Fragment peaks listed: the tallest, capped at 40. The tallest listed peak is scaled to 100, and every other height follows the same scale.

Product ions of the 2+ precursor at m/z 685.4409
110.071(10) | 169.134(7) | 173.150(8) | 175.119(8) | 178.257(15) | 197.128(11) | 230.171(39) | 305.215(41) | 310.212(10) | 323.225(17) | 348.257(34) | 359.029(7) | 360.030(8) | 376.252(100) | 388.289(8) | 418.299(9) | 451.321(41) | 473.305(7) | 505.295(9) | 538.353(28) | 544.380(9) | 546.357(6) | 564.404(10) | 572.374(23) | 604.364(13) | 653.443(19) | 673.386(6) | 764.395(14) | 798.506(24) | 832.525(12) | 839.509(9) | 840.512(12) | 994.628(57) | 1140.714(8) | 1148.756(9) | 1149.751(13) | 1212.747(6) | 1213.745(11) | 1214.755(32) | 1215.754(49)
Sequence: (tmtpro)-APVLFSK(tmtpro)
Certainty: 95%
Modified residues: a TMTpro tag on the N-terminus and a TMTpro tag on K7
Precursor error: +3.4 ppm
Intensity explained: 53%
Source protein: NAD(P) transhydrogenase, mitochondrial (Nnt, Q61941)
Location: 325-331
Taxon: Mus musculus
Observed mass: 1368.867 Da
Residues the ladder does not order: L4-F5
Marked peaks: 169.134 -> internal PV-28, 197.128 -> internal PV, 305.215 -> cleaved tag, 310.212 -> internal PVL, 348.257 -> a1, 376.252 -> b1, 451.321 -> y1, 473.305 -> b2, 538.353 -> y2, 544.380 -> a3, 572.374 -> b3, 798.506 -> y4, 832.525 -> b5, 994.628 -> y6

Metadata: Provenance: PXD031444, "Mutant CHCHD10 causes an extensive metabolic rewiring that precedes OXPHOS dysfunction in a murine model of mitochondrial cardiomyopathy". Organism: Mus musculus. Sample conditions: material: heart. The proteins had been digested by trypsin. Acquisition: HCD on Orbitrap Fusion Lumos.